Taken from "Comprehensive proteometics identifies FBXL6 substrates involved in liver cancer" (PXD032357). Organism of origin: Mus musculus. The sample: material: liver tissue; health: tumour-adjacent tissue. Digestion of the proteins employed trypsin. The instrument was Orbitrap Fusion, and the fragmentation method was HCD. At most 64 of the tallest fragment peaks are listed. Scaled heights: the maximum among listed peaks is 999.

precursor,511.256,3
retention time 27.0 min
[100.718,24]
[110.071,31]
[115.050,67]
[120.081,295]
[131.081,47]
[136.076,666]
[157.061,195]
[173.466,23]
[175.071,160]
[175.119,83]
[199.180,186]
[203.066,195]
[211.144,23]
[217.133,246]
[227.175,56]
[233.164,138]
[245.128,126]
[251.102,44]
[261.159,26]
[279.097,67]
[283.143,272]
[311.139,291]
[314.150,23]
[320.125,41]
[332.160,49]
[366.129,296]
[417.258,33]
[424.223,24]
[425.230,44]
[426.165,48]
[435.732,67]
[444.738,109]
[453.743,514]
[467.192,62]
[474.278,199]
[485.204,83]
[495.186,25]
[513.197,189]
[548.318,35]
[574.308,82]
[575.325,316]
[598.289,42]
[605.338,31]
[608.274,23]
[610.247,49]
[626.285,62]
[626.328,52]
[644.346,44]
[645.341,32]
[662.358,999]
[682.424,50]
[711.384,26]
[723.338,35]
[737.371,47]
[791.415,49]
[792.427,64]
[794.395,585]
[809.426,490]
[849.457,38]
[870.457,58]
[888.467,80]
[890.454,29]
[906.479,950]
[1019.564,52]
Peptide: SDYFIPFSTGK(gg)R (almost certain, 99%)
Mods: a diglycine remnant of ubiquitin on K11
Explained intensity: 78%
From protein: Cytochrome P450 2C37 (Cyp2c37, P56654)
Residues: 422-433
Observed mass: 1530.746 Da
Annotation: y_1 +R at 175.119; y_2 +K(gg) at 417.258; y_3 +G at 474.278; y_4 +T at 575.325; y_5 +S at 662.358; y_6 +F at 809.426; y_7 +P at 906.479; y_7 2+ at 453.743; y_8 +I at 1019.564; b_2 +SD at 203.066; b_3 +Y at 366.129; b_4 +F at 513.197; b_5 +I at 626.285; b_6 +P at 723.338; y_5-H2O at 644.346; y_6-H2O at 791.415; y_7-H2O at 888.467; y_7-H2O 2+ at 444.738; b_4-H2O at 495.186; b_5-H2O at 608.274; a_2 at 175.071; a_4 at 485.204; a_5 at 598.289; internal IP at 211.144; internal PF-CO at 217.133; internal FI-CO at 233.164; internal PF at 245.128; internal DY-CO at 251.102; internal FI at 261.159; internal DY at 279.097; internal YF-CO at 283.143; internal YF at 311.139; internal PFS-H2O at 314.150; internal PFS at 332.160; internal YFI at 424.223; internal DYF at 426.165; imm(F) at 120.081; imm(Y) at 136.076